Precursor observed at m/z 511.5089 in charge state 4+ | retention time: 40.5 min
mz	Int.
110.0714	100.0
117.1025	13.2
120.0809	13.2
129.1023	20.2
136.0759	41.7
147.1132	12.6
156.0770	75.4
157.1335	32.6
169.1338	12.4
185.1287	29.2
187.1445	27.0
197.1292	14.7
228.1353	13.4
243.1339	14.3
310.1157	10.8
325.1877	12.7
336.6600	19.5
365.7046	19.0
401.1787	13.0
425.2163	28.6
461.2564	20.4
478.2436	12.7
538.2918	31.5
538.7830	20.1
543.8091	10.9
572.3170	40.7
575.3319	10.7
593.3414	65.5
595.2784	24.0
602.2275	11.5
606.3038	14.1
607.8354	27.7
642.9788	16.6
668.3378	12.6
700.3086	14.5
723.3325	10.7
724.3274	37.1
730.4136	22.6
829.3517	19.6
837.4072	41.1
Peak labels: y1 +H 156.0770, y5 593.3414, y6^2 +H 365.7046, y10^2 543.8091, y11^2 +G 572.3170, y12^2 +A 607.8354, b2 +VQ 228.1353, b6 700.3086, b7 +E 829.3517, int(GHD) 310.1157, int(PLN) 325.1877, immonium H 110.0714, immonium Y 136.0759
Likeliest peptide: VQGHDYEAGGSVIHPLNLH
Estimated confidence: 0.90
Modified residues: none
Calculated monoisotopic mass: 2041.9970 Da
Precursor mass error: +4.6 ppm
Bonds covered: 8 of 18
Measured neutral mass: 2042.006 Da
Cleavage: one end was not made by the enzyme

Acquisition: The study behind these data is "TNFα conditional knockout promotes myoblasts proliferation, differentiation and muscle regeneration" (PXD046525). The origin of the sample is Mus musculus. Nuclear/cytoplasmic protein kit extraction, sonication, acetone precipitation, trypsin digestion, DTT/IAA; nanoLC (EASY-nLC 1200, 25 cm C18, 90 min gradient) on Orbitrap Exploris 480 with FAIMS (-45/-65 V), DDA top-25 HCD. The protease used was trypsin. The peptide ions were fragmented by HCD; the mass spectrometer was Orbitrap Exploris 480.